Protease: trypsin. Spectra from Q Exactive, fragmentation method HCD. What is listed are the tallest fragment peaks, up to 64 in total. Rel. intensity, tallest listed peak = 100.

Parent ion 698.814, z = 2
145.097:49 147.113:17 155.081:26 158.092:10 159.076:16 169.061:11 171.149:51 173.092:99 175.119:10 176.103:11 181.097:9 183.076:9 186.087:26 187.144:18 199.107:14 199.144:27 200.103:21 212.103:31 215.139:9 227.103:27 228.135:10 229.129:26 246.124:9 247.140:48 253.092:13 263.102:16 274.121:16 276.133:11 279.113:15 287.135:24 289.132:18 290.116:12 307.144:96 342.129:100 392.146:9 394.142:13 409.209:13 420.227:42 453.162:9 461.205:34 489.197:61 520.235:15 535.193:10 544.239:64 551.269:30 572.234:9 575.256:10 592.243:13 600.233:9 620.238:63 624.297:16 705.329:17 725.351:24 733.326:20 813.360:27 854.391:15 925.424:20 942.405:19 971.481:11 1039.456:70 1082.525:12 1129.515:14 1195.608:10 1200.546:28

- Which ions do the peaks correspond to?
  147.113 -> y1 +K, 307.144 -> y2 +C[Carbamidomethyl], 420.227 -> y3 +I, 551.269 -> y4 +M, 813.360 -> y6 +DF, 942.405 -> y7 +E, 1039.456 -> y8 +P, 520.235 -> y8 2+, 173.092 -> b2 +AT, 289.132 -> y2-H2O, 290.116 -> y2-NH3, 575.256 -> y9-H2O 2+, 155.081 -> b2-H2O, 212.103 -> b3-H2O, 145.097 -> a2, 287.135 -> internal-TGQ, 342.129 -> internal-PED, 392.146 -> internal-EDF, 394.142 -> internal-DFM, 489.197 -> internal-PEDF, 620.238 -> internal-PEDFM, 733.326 -> internal-PEDFMI

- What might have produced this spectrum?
  ATGQPEDFMIC[Carbamidomethyl]K
Confidence: 0.99

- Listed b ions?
  b2.